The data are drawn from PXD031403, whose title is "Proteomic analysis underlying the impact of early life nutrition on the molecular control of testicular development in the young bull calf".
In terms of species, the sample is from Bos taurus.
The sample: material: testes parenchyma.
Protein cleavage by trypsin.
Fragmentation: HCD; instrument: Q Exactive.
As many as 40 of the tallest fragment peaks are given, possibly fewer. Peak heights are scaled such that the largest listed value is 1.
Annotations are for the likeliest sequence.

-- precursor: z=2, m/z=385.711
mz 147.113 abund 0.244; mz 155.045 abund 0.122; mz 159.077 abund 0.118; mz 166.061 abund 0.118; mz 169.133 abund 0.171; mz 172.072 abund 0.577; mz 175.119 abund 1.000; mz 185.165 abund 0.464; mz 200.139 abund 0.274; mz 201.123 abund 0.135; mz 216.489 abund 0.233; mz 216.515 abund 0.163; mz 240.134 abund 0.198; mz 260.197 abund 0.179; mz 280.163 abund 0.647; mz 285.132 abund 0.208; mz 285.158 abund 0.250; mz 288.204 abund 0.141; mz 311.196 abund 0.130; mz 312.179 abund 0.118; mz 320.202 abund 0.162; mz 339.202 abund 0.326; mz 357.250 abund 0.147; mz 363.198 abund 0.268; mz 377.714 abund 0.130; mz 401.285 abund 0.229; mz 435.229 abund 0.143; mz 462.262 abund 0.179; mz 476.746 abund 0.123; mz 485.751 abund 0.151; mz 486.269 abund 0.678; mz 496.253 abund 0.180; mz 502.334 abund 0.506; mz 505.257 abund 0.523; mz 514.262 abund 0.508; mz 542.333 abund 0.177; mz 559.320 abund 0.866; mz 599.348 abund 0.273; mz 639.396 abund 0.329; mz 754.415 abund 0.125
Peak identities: 155.045: b_2-NH3; 172.072: b_2; 175.119: y_1; 285.158: b_3; 486.269: y_4; 599.348: y_5
Sequence: GNLVPDR 65%
Probably mixed in: GAGTDDHTLIR (3+, m/z 385.86): 288.204: y_2; 401.285: y_3; 502.334: y_4; 639.396: y_5; 754.415: y_6